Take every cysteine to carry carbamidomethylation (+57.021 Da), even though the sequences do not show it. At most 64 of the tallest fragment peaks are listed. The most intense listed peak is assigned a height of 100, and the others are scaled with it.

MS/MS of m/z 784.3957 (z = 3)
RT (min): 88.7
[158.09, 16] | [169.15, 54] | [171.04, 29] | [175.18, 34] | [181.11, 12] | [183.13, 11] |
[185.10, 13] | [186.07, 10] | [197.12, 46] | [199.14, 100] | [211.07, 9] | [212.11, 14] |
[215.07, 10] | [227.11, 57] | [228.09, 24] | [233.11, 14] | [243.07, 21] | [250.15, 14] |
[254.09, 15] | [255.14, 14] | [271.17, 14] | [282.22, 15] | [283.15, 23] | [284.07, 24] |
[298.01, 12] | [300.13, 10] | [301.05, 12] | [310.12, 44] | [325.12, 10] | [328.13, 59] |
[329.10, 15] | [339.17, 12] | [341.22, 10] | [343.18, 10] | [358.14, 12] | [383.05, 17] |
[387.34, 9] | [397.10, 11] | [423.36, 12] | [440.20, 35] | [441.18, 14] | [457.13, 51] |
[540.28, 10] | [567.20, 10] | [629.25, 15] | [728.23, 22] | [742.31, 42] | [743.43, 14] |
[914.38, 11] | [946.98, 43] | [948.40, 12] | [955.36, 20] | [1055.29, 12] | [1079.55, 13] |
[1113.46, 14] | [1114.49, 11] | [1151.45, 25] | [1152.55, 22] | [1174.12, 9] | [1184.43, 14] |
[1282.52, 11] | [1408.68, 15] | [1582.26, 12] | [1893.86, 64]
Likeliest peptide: TPEMPVLENRAAQGDITAPGGAR (99%)
Calculated mass: 2350.1699 Da; Intensity explained: 40%; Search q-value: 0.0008; Measured neutral mass: 2350.165 Da; Order not shown by the fragments: T1-P2, P5-E8, N9-R10, A12-Q13, G14-D15, T17-A18, P19-A22
Fragment matches: 175.18 [y1], 457.13 [y5], 629.25 [y7], 742.31 [y8], 914.38 [y10], 1113.46 [y12], 1184.43 [y13], 728.23 [y15²⁺], 946.98 [y19²⁺], 199.14 [b2], 328.13 [b3], 948.40 [b18²⁺], 158.09 [y1-NH3], 343.18 [y4-NH3], 310.12 [b3-H2O], 171.04 [a2], 300.13 [a3], 743.43 [y8 isotope], 1114.49 [y12 isotope]

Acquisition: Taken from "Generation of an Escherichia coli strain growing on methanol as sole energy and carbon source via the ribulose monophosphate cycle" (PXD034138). The sample under study is from Escherichia coli. The sample: material: cells. Digestion enzyme: trypsin. The spectra were recorded on Orbitrap Fusion Lumos. MS2 resolution: low (0.5 m/z tolerance).